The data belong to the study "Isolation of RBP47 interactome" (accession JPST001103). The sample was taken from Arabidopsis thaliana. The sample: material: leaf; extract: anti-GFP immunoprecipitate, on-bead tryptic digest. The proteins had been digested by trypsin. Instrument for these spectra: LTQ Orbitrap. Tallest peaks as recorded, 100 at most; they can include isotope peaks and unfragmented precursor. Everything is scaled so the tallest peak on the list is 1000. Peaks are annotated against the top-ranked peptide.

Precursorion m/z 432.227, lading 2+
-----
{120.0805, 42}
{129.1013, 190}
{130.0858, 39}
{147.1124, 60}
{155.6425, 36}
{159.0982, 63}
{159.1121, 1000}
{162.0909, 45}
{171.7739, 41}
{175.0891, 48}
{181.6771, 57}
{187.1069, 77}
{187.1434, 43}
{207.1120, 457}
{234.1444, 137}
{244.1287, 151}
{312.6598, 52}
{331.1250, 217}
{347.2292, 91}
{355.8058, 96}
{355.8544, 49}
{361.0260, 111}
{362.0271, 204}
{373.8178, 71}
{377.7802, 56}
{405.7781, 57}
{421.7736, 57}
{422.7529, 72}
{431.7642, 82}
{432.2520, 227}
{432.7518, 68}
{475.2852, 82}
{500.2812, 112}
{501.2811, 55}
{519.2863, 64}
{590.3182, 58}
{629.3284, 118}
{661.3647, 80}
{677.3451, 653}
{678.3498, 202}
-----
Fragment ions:
  147.11 y1
  234.14 y2
  347.23 y3
  475.29 y4
  590.32 y5
  677.35 y6
  187.11 b2
  129.10 y1-H2O
  130.09 y1-NH3
  159.11 a2
  331.13 int SDQ
  678.35 y6 13C
Rank 1: SVSDQISK
Reliability: very strong, 99%
PTMs: none; Matched intensity: 52%; Bond coverage: 6 of 7; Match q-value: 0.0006; Stretches of unproven order: S1-V2